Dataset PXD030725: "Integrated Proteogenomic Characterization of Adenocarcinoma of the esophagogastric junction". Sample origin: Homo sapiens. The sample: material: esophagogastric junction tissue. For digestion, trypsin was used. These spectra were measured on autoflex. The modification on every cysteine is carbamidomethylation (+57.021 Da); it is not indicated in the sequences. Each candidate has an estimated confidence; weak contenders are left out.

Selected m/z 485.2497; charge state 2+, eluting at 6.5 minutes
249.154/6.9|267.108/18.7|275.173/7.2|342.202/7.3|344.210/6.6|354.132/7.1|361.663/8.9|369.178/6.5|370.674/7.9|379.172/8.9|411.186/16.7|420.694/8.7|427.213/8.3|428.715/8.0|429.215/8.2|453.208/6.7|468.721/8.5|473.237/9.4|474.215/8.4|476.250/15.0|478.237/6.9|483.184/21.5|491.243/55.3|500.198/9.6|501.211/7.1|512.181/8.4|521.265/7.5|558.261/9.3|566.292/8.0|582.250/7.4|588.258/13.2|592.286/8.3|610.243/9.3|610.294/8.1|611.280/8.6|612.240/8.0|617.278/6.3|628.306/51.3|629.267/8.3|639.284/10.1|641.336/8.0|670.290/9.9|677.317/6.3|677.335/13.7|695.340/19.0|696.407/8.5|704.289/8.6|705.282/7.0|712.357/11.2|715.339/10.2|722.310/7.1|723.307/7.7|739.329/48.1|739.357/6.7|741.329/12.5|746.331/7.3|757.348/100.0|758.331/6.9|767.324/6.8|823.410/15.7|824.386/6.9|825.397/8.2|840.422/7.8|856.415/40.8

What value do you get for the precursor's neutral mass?
The m/z less the proton mass (1.00728), all multiplied by 2, is 968.485 Da.

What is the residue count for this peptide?
Residue count: 8.

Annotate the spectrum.
y2 275.173 | y4 491.243 | y5 628.306 | y6 757.348 | y6²⁺ 379.172 | y7 856.415 | y7²⁺ 428.715 | b3 342.202 | b5 566.292 | b6 695.340 | b7 823.410 | y4-H2O 473.237 | y4-NH3 474.215 | y5-H2O 610.294 | y5-NH3 611.280 | y6-H2O 739.329 | b6-H2O 677.317 | precursor-H2O²⁺ 476.250 | internal EH 267.108 | internal VEHS 453.208 | internal EHSE 483.184 | y7²⁺ 13C 429.215

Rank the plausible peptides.
LVEHSEQK, almost certain